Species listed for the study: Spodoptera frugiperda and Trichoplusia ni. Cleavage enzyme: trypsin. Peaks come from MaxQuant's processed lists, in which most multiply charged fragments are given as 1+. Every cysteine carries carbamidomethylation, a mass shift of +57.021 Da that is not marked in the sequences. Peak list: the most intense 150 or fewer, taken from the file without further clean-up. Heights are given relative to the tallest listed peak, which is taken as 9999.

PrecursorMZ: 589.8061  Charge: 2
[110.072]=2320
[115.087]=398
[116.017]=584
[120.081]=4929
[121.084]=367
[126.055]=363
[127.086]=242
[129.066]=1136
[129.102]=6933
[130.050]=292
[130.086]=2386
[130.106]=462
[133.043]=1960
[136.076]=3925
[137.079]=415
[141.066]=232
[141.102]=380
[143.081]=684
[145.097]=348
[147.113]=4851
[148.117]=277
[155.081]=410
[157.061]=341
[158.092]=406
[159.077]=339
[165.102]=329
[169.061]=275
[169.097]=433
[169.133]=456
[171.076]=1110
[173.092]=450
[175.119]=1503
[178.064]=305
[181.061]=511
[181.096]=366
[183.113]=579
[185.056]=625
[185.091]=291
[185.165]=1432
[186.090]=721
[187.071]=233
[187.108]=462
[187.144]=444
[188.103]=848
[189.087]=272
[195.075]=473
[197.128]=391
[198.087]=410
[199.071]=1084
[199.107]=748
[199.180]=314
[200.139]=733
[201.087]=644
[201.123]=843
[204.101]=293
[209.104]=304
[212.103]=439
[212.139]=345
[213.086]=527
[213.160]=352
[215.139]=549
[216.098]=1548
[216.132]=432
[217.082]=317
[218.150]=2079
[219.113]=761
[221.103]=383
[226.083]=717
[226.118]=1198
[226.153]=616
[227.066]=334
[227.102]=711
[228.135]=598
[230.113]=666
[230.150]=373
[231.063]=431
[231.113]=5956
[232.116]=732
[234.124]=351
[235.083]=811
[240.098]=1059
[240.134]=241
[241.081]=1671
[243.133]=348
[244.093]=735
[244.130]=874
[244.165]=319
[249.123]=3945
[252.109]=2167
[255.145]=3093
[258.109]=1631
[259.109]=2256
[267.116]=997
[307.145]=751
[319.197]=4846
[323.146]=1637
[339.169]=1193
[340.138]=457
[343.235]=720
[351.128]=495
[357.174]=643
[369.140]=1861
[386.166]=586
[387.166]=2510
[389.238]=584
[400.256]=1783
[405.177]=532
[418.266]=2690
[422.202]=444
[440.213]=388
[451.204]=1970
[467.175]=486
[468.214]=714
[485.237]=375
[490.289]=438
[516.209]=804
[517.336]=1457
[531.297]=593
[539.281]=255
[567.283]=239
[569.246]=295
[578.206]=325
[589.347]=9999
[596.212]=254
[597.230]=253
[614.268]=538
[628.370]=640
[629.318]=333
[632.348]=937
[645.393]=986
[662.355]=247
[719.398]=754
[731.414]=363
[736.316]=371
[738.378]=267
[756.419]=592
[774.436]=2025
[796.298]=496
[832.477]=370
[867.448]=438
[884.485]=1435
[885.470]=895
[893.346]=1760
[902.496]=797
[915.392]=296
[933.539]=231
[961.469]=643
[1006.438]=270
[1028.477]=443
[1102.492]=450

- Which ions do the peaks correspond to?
  129.10,y1-H2O
120.08,imm F
147.11,y1
319.20,y3
249.12,a2
418.27,y4
387.17,b3-H2O
130.09,y1-NH3
259.11,b2-H2O
218.15,y2
774.44,y7
400.26,y4-H2O
517.34,y5
884.49,y8-H2O
339.17,internal EQV-H2O
645.39,y6
885.47,y8-NH3
201.12,y2-NH3
516.21,b4-H2O
902.50,y8
200.14,y2-H2O
357.17,internal EQV
961.47,b8
628.37,y6-NH3
756.42,y7-H2O
386.17,internal QEQ
405.18,b3
130.11,y1-H2O isotope
485.24,internal QEQV
121.08,imm F isotope
148.12,y1 isotope

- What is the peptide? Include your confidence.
  EFQEQVVTAK
Posterior probability: 99%

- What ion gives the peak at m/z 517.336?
  mz=517.336; ion=y5; description=the last 5 residues (VVTAK), charge 1+

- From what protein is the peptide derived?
  non-specific serine/threonine protein kinase (LOC118272441, A0A2H1WXW3, Spodoptera frugiperda), residues 276 to 285.